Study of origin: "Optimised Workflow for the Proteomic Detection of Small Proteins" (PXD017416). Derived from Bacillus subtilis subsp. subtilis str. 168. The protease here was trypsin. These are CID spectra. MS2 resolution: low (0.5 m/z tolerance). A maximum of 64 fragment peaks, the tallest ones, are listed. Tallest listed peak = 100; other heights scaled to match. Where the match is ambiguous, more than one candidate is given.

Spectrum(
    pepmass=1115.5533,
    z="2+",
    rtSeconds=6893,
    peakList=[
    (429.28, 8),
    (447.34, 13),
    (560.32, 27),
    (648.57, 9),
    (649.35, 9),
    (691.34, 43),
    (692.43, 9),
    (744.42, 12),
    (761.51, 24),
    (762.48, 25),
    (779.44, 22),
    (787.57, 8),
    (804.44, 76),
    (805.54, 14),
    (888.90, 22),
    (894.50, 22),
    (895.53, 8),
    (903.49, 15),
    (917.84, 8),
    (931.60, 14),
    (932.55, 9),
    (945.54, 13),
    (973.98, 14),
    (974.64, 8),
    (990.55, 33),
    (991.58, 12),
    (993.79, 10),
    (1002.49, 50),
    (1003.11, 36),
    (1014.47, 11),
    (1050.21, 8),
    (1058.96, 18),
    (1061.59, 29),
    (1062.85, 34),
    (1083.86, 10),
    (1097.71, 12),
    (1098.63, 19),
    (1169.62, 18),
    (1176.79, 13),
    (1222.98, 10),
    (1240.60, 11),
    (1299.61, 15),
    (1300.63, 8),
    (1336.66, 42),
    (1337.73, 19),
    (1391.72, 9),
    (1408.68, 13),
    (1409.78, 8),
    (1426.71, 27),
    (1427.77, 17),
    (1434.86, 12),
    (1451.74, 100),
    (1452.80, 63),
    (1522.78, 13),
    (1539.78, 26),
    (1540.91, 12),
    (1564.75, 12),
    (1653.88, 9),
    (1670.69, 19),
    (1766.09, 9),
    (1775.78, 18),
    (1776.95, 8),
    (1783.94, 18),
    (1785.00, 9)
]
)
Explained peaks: 447.34 is y4 | 560.32 is y5 +L | 691.34 is y6 +M | 804.44 is y7 +L | 903.49 is y8 +V | 990.55 is y9 +S | 1061.59 is y10 +A | 1336.66 is y12 +C[Carbamidomethyl]D | 1451.74 is y13 +D | 1564.75 is y14 +I | 1775.78 is y16 +PN | 945.54 is y18(2+) +GG | 973.98 is y19(2+) +G | 1002.49 is y20(2+) +G | 1058.96 is y21(2+) +L | 779.44 is b9 | 894.50 is b10 +D | 1169.62 is b12 +C[Carbamidomethyl]D | 1240.60 is b13 +A | 1426.71 is b15 +SV | 1539.78 is b16 +L | 1670.69 is b17 +M | 1783.94 is b18 +L | 429.28 is y4-H2O | 1050.21 is y21-H2O(2+) | 649.35 is b8-NH3 | 761.51 is b9-H2O | 762.48 is b9-NH3 | 1408.68 is b15-H2O | 1522.78 is b16-NH3 | 1299.61 is a14 | 692.43 is y6+i | 805.54 is y7+i | 895.53 is b10+i | 991.58 is y9+i | 1337.73 is y12+i | 1427.77 is b15+i | 1452.80 is y13+i | 1540.91 is b16+i | 1776.95 is y16+i | 1785.00 is b18+i
First choice: LLGGGGPNIDC[Carbamidomethyl]DASVLMLENGK
ID confidence: 90%
Mods: carbamidomethylation on C11
Chemical formula: C93H156N26O33S2
Calculated mass: 2229.0770 Da
Mass error: +6.8 ppm
Cleavages seen: 15 of 21
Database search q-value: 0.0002